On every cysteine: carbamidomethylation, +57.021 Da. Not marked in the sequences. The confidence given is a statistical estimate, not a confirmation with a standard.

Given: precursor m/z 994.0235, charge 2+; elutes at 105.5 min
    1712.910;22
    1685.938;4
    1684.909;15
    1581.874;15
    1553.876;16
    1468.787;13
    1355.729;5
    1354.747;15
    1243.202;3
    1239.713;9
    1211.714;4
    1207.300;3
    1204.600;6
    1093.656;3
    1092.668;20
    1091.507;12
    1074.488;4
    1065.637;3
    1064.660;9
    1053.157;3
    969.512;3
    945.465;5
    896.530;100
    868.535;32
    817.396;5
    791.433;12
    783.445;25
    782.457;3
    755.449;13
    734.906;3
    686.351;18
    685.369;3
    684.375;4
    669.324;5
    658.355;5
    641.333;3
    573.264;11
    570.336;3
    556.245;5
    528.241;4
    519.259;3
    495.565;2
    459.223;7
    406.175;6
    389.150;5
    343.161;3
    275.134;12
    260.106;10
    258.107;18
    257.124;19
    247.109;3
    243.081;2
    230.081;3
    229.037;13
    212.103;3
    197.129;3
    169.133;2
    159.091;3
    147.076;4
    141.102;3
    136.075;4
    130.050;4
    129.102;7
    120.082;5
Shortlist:
#1 RISVNNVLPVFDNLMQQ (confidence 99%)
Modifications: none; Theoretical neutral mass: 1986.0357 Da; Matched intensity: 76%; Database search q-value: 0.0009; Protein match: Cathepsin D (CTSD, P07339); Protein positions: 205-221; Precursor neutral mass: 1986.032 Da
Annotated peaks:
* 120.082 = Imm-F
* 130.050 = y1-NH3
* 147.076 = y1
* 169.133 = int(PV-CO)
* 197.129 = int(PV)
* 257.124 = y2-H2O
* 258.107 = y2-NH3
* 260.106 = int(MQ)
* 275.134 = y2
* 343.161 = int(DNL)
* 389.150 = y3-NH3
* 406.175 = y3
* 459.223 = int(PVFD)
* 519.259 = y4
* 570.336 = b5
* 573.264 = int(PVFDN)
* 684.375 = b6
* 686.351 = int(PVFDNL)
* 734.906 = b13++
* 755.449 = a7
* 783.445 = b7
* 791.433 = b14++
* 868.535 = a8
* 896.530 = b8
* 1074.488 = y9-NH3
* 1091.507 = y9
* 1204.600 = y10
* 1239.713 = b11
* 1354.747 = b12
* 1468.787 = b13
* 1553.876 = a14
* 1581.874 = b14
* 1684.909 = a15
* 1712.910 = b15

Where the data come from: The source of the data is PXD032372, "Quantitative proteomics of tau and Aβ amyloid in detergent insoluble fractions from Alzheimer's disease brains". In terms of species, the sample is from Homo sapiens. The sample: material: frontal cortex; clinical group: Alzheimer's disease. Proteolysis: Lys-N. Precursors were fragmented using HCD; instrument: Orbitrap Eclipse.